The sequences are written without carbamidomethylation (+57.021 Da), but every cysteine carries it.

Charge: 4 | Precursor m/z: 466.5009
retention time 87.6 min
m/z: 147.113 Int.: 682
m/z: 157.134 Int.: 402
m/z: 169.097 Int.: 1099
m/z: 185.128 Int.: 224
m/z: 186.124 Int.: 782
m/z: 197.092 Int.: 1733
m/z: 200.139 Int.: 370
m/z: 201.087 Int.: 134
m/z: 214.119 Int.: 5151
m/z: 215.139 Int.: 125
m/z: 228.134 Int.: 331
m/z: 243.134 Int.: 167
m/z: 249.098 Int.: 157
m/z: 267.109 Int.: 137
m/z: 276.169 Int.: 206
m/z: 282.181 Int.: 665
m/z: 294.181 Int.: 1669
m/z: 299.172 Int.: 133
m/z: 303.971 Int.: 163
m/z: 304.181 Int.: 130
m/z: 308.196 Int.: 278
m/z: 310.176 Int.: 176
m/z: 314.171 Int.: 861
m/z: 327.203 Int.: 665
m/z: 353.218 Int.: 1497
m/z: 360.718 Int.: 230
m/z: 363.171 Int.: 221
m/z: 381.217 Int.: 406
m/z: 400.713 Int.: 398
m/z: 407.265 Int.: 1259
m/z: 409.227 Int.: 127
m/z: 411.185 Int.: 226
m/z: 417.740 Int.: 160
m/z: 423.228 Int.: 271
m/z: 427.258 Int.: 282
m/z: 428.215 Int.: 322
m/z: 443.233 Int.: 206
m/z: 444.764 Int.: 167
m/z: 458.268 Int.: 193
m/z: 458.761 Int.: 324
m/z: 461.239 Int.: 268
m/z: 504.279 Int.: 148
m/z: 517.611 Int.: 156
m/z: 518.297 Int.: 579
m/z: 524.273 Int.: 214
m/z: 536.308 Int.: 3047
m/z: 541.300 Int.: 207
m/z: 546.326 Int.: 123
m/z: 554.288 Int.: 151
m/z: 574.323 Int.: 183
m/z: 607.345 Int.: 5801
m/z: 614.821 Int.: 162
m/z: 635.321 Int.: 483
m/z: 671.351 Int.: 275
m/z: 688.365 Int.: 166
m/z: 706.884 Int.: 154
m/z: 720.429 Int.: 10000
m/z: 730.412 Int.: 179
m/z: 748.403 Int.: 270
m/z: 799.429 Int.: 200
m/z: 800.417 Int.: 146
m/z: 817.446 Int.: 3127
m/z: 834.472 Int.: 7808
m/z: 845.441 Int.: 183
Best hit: ALEHALTLEHIMDLTR (prob. 90%)
Modifications: none; Chemical formula: C81H135N23O25S; Mass error: +1.3 ppm; Protein match: Cytoplasmic dynein 1 heavy chain 1 (DYNC1H1, E1BDX8); Residues: 2461-2476; Observed mass: 1861.974 Da; Order not shown by the fragments: A1-L2, A5-L6, T7-E9, D13-L14, T15-R16
Annotated peaks: y2 = 276.169; y4 = 504.279; y5 = 635.321; y6 = 748.403; y7++ = 443.233; y10++ = 614.821; y12++ = 706.884; b2 = 185.128; b3 = 314.171; y3-H2O++ = 186.124; a2 = 157.134
Likely also present: VNLAELFK (2+), giving y1 = 147.113; b2 = 214.119; y2 = 294.181; b3 = 327.203; y3 = 407.265; y4 = 536.308; y5 = 607.345; y6 = 720.429; y7 = 834.472

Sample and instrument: Biological source: Bos taurus. Recorded for this sample: material: testes parenchyma. Proteolysis was carried out with trypsin. Instrument: Q Exactive (fragmentation by HCD).